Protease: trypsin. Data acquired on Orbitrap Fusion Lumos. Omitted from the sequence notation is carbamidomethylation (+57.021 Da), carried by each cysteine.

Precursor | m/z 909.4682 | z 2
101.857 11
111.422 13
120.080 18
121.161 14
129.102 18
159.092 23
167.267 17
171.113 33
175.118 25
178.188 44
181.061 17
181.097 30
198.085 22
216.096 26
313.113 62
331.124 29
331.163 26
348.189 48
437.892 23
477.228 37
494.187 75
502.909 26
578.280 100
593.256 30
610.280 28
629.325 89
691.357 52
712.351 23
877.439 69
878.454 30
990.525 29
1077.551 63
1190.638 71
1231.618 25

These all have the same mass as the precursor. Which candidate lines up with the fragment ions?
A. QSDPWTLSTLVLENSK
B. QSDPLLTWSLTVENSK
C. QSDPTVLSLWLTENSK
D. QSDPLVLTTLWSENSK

Answer: C, QSDPTVLSLWLTENSK. Compare the matched b and y ions: 4 for A, 4 for B, 10 for C and 4 for D.

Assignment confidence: near certain
Ions assigned:
y5: 578.280
y10: 1190.638
y7: 877.439
y9: 1077.551
b3-H2O: 313.113
y6: 691.357
y3: 348.189
y4: 477.228
b3: 331.124
y8: 990.525
b6-H2O: 610.280
b2: 216.096
y3-NH3: 331.163
imm(W): 159.092
b2-H2O: 198.085
y1-H2O: 129.102